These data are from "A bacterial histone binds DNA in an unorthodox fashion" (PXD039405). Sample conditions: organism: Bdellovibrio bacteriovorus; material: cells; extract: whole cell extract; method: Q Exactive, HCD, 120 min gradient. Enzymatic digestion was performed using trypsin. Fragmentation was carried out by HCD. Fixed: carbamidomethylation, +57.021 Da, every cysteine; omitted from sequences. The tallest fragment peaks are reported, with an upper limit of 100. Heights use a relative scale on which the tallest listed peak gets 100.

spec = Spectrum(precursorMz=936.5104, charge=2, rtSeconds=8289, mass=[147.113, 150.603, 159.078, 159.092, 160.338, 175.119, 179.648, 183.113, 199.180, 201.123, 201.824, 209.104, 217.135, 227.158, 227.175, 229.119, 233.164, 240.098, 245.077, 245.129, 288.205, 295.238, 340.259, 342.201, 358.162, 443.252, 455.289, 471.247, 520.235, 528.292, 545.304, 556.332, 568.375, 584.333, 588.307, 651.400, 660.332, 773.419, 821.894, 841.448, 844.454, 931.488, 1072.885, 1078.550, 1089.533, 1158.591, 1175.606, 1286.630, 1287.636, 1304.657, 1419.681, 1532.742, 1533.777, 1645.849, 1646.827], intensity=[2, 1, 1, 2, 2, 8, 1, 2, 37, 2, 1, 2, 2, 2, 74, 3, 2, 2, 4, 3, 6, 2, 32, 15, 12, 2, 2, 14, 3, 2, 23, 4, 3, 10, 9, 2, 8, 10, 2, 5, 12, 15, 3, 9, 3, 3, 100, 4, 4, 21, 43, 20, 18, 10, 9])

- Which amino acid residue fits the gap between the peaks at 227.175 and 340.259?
  Difference 113.084, in line with leucine or isoleucine (L/I) (residue mass 113.084).

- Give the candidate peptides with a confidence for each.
  LLLLDEPFSALDQELR [99%]

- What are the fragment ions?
  159.078 [int. SA]; 175.119 [y1]; 199.180 [a2]; 201.123 [int. LD-CO]; 217.135 [int. PF-CO]; 227.175 [b2]; 229.119 [int. LD]; 245.077 [int. DE]; 245.129 [int. PF]; 288.205 [y2]; 340.259 [b3]; 342.201 [int. LLD]; 358.162 [int. LDE]; 455.289 [int. LLLD]; 471.247 [int. LLDE]; 545.304 [y4]; 568.375 [b5]; 588.307 [y10++]; 660.332 [y5]; 773.419 [y6]; 844.454 [y7]; 931.488 [y8]; 1078.550 [y9]; 1158.591 [y10-NH3]; 1175.606 [y10]; 1286.630 [y11-H2O]; 1287.636 [y11-NH3]; 1304.657 [y11]; 1419.681 [y12]; 1532.742 [y13]; 1645.849 [y14]

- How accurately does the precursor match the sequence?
  Calc. m/z 936.5093, error +1.2 ppm.

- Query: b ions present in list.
  b2, b3 and b5.